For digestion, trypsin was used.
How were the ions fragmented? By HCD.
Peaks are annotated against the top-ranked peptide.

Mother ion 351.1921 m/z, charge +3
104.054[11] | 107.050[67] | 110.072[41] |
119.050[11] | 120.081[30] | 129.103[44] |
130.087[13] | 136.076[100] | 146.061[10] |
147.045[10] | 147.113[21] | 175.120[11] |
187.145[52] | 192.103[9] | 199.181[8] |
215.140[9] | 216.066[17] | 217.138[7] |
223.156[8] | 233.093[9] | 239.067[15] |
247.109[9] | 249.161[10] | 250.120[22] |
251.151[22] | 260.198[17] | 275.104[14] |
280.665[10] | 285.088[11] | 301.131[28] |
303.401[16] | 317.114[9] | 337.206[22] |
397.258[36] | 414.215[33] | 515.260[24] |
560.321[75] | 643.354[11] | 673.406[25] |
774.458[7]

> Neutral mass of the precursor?
1050.554 Da. Working: subtract the proton mass 1.00728 from the m/z, then multiply by 3.

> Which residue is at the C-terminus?
K = lysine.

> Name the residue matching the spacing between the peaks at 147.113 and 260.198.
It works out to 113.085, which fits leucine or isoleucine (L/I) (residue mass 113.084).

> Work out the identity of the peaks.
147.11 [y1 +K], 260.20 [y2 +L], 397.26 [y3 +H], 560.32 [y4 +Y], 280.67 [y4(2+)], 673.41 [y5 +L], 337.21 [y5(2+)], 774.46 [y6 +T], 129.10 [y1-H2O], 130.09 [y1-NH3], 250.12 [a2], 187.15 [int(TL-CO)], 215.14 [int(TL)], 223.16 [int(HL-CO)], 251.15 [int(HL)], 301.13 [int(YH)], 414.22 [int(LYH)], 515.26 [int(TLYH)], 110.07 [H immonium], 136.08 [Y immonium]

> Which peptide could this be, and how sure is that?
NYTLYHLK (high, 99%)

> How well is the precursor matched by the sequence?
Referenced to the computed m/z of 351.1906, the error is +4.4 ppm.

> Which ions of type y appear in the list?
y1, y2, y3, y4, y5 and y6.